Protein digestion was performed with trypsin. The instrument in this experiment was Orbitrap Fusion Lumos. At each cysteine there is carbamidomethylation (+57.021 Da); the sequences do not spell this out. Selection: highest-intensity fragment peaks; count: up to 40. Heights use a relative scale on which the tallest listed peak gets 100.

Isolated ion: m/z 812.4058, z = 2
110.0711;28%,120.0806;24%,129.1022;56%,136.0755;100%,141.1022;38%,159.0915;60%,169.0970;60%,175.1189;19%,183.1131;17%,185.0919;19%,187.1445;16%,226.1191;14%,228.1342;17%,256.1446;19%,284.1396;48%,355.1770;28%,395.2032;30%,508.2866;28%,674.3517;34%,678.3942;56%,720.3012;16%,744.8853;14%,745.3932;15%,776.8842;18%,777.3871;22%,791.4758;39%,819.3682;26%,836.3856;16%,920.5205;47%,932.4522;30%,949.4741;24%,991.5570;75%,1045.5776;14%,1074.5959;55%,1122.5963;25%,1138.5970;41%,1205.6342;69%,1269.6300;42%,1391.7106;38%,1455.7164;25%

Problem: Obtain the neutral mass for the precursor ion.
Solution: 1622.797 Da, calculated as (m/z − 1.00728) × 2.

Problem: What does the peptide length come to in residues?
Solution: 14 residues.

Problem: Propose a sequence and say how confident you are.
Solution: APWMM[Oxidation]AEIGIIYGR (confidence 85%); or APWM[Oxidation]MAEIGIIYGR (confidence 10%)

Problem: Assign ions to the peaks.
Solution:
| m/z | ion |
|---|---|
| 136.0755 | Imm-Y |
| 141.1022 | a2 |
| 159.0915 | Imm-W |
| 169.0970 | b2 |
| 175.1189 | y1 |
| 256.1446 | PW-CO internal |
| 284.1396 | PW internal |
| 355.1770 | b3 |
| 395.2032 | y3 |
| 508.2866 | y4 |
| 678.3942 | y6 |
| 744.8853 | y13-CH4SO 2+ |
| 745.3932 | y13-CH4SO 2+ isotope |
| 776.8842 | y13 2+ |
| 777.3871 | y13 2+ isotope |
| 791.4758 | y7 |
| 920.5205 | y8 |
| 991.5570 | y9 |
| 1074.5959 | y10-CH4SO |
| 1138.5970 | y10 |
| 1205.6342 | y11-CH4SO |
| 1269.6300 | y11 |
| 1391.7106 | y12-CH4SO |
| 1455.7164 | y12 |

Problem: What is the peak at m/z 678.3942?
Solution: m/z 678.3942 is identified as y6, representing the last 6 residues (GIIYGR), charge 1+.